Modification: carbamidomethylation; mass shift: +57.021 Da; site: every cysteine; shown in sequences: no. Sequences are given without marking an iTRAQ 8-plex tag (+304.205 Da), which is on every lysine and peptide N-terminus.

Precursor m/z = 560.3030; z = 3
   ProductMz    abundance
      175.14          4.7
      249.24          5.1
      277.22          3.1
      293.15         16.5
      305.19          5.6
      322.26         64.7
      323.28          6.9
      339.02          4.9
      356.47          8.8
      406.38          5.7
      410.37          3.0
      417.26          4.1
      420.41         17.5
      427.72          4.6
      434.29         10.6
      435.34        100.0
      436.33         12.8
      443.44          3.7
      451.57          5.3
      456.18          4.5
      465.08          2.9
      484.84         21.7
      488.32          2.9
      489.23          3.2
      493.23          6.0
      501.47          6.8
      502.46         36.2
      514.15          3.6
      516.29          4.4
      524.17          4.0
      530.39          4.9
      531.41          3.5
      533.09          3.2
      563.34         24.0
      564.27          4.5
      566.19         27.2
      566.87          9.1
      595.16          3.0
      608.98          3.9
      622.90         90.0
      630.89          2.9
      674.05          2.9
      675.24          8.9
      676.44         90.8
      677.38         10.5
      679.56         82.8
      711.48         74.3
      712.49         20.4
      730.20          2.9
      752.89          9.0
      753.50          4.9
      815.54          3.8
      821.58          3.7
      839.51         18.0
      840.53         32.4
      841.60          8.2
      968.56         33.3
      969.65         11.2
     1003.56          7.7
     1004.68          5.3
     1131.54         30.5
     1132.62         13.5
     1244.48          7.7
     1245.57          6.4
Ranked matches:
#1 EEIYEYIIFR, probability 99%
Formula: C73[13C]7H119N16[15N]O22 | Calculated monoisotopic mass: 1677.8921 Da | Error: -2.9 ppm | Cleavages seen: 9 of 9 | Order taken from the database: none
Annotation:
* 175.14 = y1
* 305.19 = y2-17
* 322.26 = y2
* 356.47 = y5^2
* 406.38 = a1
* 417.26 = y3-18
* 420.41 = b4^2
* 434.29 = b1
* 435.34 = y3
* 436.33 = y3+i
* 484.84 = b5^2
* 502.46 = y7^2
* 530.39 = y4-18
* 563.34 = b2
* 564.27 = b2+i
* 566.19 = b6^2
* 622.90 = b7^2
* 676.44 = b3
* 677.38 = b3+i
* 679.56 = b8^2
* 711.48 = y5
* 712.49 = y5+i
* 752.89 = b9^2
* 821.58 = b4-18
* 839.51 = b4
* 840.53 = y6
* 841.60 = y6+i
* 968.56 = b5
* 969.65 = b5+i
* 1003.56 = y7
* 1004.68 = y7+i
* 1131.54 = b6
* 1132.62 = b6+i

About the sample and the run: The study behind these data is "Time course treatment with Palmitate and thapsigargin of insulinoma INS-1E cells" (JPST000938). The material is from Rattus rattus. Conditions of this sample: material: INS-1E insulinoma cells; strain: INS-1E. The proteins were cleaved with trypsin. Spectra from LTQ Orbitrap Velos, fragmentation method CID. Low-resolution MS/MS; allow 0.5 m/z on fragment masses.